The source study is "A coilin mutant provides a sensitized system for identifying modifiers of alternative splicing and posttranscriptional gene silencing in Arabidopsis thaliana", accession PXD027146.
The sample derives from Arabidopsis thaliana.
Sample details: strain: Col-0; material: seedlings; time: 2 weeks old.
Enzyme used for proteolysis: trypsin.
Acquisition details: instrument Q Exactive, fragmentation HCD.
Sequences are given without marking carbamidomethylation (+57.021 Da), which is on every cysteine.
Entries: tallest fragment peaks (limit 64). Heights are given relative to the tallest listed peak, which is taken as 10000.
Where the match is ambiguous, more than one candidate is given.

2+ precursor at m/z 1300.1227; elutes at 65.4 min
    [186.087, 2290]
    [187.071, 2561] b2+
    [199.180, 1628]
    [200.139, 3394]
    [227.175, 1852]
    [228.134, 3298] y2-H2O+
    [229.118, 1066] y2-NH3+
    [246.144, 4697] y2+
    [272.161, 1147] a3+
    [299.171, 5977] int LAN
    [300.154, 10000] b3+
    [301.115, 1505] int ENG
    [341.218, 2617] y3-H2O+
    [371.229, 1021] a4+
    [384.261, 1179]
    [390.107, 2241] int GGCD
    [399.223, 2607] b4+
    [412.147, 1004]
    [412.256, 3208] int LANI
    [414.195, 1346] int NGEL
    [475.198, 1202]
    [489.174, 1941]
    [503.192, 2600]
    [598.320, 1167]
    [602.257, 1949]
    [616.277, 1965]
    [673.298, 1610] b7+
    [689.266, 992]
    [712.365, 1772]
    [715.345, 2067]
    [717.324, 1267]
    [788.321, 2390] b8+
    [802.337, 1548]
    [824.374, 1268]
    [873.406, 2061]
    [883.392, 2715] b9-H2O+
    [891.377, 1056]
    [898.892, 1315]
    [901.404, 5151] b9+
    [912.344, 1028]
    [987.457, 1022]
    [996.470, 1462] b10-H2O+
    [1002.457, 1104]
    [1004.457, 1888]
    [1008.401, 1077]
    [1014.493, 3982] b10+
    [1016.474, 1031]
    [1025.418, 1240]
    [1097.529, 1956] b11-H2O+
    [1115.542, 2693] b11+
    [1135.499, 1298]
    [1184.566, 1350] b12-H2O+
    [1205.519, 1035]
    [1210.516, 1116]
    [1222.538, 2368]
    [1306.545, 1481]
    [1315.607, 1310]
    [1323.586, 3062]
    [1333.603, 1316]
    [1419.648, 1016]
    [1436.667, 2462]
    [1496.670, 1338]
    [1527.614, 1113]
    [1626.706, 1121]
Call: GELVGGCDILTSM[Oxidation]YENGELANILN as its M+1 isotope - 0.45; GELVGGCDILTSM[Oxidation]YEN[Deamidated]GELANILN - 0.35; GELVGGCDILTSM[Oxidation]YENGELAN[Deamidated]ILN - 0.05